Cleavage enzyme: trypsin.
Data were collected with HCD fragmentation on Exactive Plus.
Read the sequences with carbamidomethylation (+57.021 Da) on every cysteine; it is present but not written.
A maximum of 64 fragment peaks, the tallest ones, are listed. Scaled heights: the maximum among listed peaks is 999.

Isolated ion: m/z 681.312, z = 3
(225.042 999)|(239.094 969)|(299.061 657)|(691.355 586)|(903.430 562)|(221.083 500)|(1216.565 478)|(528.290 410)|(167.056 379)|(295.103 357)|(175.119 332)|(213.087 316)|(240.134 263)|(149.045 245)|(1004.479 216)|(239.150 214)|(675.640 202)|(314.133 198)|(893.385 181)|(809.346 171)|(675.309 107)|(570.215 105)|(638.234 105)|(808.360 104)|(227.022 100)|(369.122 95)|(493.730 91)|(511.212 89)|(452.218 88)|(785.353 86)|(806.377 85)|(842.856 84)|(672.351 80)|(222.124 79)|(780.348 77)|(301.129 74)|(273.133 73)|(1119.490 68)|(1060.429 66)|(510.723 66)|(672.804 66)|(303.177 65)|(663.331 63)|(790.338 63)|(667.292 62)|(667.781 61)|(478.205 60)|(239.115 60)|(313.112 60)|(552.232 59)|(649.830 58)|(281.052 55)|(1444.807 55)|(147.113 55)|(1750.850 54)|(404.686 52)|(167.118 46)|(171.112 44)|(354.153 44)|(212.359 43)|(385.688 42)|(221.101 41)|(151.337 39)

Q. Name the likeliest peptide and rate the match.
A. {"QKTDDTHPDTPDYPQQR": 0.99}

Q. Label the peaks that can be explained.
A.
m/z 691.355: y5
m/z 903.430: y7
m/z 1216.565: y10
m/z 528.290: y4
m/z 175.119: y1
m/z 213.087: internal-PD
m/z 240.134: b2-NH3
m/z 1004.479: y8
m/z 239.150: b2-H2O
m/z 675.640: precursor-NH3 3+
m/z 314.133: internal-PDT
m/z 893.385: y15 2+
m/z 809.346: b7-NH3
m/z 675.309: precursor-H2O 3+
m/z 808.360: b7-H2O
m/z 493.730: y8-H2O 2+
m/z 511.212: b9-NH3 2+
m/z 452.218: y7 2+
m/z 785.353: y13 2+
m/z 806.377: y6
m/z 842.856: y14 2+
m/z 1119.490: y9
m/z 510.723: b9-H2O 2+
m/z 303.177: y2
m/z 667.292: b12-H2O 2+
m/z 667.781: b12-NH3 2+
m/z 239.115: internal-TH
m/z 404.686: b7-H2O 2+
m/z 221.101: internal-TH-H2O

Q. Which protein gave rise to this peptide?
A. Trimethylamine-N-oxide reductase (Cytochrome c) (Moth_1389, Q2RIN7), residues 83 to 99; it is shared, with other genes numbering 1.

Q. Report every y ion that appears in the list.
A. y1, y2, y4, y5, y6, y7, y8, y9, y10, y13, y14 and y15.

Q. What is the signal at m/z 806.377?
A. m/z 806.377, ion y6, the last 6 residues (DYPQQR), charge 1+.

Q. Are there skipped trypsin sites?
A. 1 found, after K2.